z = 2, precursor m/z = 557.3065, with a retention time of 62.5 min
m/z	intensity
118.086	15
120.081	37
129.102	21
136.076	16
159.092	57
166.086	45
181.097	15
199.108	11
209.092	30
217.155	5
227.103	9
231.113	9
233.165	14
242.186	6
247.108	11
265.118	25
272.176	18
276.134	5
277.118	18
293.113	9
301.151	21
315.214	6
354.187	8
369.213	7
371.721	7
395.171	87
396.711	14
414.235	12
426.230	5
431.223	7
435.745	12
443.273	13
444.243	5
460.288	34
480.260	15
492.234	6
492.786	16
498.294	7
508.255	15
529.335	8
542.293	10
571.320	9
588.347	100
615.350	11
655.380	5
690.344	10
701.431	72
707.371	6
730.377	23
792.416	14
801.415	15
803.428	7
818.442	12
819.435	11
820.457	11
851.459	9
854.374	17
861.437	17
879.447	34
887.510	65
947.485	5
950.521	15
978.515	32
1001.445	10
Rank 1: EPWLQRSVV 99%
Modified residues: none | Formula: C51H80N14O14 | Share of listed intensity explained: 52% | Backbone bonds with an ion: 7 of 8 | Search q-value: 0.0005 | Protein's organism: Homo sapiens | Measured neutral mass: 1112.598 Da | Residues whose order the peaks leave open: R6-S7
Annotated peaks: 118.09 = y1, 217.16 = y2, 460.29 = y4, 588.35 = y5, 701.43 = y6, 887.51 = y7, 492.79 = y8^2+, 227.10 = b2, 571.32 = y5-NH3, 435.75 = y7-NH3^2+, 209.09 = b2-H2O, 395.17 = b3-H2O, 508.26 = b4-H2O, 792.42 = b6-H2O, 396.71 = b6-H2O^2+, 879.45 = b7-H2O, 978.52 = b8-H2O, 199.11 = a2, 159.09 = imm(W)

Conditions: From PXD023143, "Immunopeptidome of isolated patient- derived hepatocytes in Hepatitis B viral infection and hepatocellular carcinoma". Sample from Homo sapiens. Sample conditions: extract: HLA-I bound peptides (immunoprecipitation). The spectra come from peptides that were not subjected to protease digestion. MS2 spectra: HCD, acquired on Orbitrap Fusion Lumos.